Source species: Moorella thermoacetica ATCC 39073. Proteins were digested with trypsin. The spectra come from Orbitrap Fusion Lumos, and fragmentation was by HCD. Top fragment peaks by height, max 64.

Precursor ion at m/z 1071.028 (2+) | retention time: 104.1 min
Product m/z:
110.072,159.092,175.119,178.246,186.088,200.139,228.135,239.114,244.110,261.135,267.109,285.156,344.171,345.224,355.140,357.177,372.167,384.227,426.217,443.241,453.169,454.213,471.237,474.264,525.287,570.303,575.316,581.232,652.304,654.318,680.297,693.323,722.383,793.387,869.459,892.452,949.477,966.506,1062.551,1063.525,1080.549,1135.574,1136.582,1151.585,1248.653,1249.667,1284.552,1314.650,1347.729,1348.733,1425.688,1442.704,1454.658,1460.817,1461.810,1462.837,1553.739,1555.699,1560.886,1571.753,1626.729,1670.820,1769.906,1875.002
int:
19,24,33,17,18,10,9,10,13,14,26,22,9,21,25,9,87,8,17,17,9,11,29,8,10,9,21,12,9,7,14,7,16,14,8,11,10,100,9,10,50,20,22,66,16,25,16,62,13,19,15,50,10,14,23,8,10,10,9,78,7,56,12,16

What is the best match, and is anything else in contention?
1. WGQVVEQYANPFFTEAVR, 0.99

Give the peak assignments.
m/z 175.119: y1
m/z 345.224: y3
m/z 474.264: y4
m/z 575.316: y5
m/z 722.383: y6
m/z 869.459: y7
m/z 966.506: y8
m/z 1080.549: y9
m/z 1151.585: y10
m/z 1314.650: y11
m/z 1442.704: y12
m/z 1571.753: y13
m/z 1670.820: y14
m/z 949.477: y16 2+
m/z 244.110: b2
m/z 372.167: b3
m/z 471.237: b4
m/z 570.303: b5
m/z 1063.525: y9-NH3
m/z 1425.688: y12-NH3
m/z 1553.739: y13-H2O
m/z 355.140: b3-NH3
m/z 454.213: b4-NH3
m/z 344.171: a3
m/z 443.241: a4
m/z 186.088: int(GQ)
m/z 200.139: int(QV-CO)
m/z 228.135: int(QV)
m/z 285.156: int(GQV)
m/z 357.177: int(VEQ)
m/z 384.227: int(GQVV)
m/z 693.323: int(PFFTEA)
m/z 159.092: immonium W
Further peaks fit a co-eluting peptide: HEGEQVLVIGQYLEQLER, charge 2, m/z 1070.57; its peaks: b2 267.109, b5 581.232, b6 680.297, b7 793.387, b8 892.452, y9 1135.574, y10 1248.653, y11 1347.729, y12 1460.817